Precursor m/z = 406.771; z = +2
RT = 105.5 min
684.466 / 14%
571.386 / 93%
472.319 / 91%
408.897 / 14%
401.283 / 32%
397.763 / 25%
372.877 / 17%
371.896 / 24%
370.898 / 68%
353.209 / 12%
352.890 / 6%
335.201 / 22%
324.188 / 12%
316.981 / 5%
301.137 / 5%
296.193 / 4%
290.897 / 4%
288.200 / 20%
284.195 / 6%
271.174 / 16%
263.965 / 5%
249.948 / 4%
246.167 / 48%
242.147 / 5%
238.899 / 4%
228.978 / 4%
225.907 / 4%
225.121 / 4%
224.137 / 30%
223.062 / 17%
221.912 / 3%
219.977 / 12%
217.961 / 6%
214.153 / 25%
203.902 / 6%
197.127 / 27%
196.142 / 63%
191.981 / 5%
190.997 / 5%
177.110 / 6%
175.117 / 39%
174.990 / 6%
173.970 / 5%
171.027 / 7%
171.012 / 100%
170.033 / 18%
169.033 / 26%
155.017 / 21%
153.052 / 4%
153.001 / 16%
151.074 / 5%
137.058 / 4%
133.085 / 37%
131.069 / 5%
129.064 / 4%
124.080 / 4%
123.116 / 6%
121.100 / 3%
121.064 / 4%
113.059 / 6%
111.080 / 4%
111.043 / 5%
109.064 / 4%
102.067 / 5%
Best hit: QLVAILR
Confidence in the match: 0.99
Chemical formula: C37H69N11O9
Calculated monoisotopic mass: 811.5280 Da
Explained intensity: 37%
Neutral mass: 811.527 Da
Marked peaks: y1 at 175.117; y2 at 288.200; y3 at 401.283; y4 at 472.319; y5 at 571.386; y6 at 684.466; b2 at 242.147; y2-NH3 at 271.174; b2-H2O at 224.137; b2-NH3 at 225.121; b3-NH3 at 324.188; a2 at 214.153; parent-H2O^2 at 397.763; LVA internal at 284.195

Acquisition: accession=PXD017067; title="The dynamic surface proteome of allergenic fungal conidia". Digestion protease: trypsin. The data come from Q Exactive.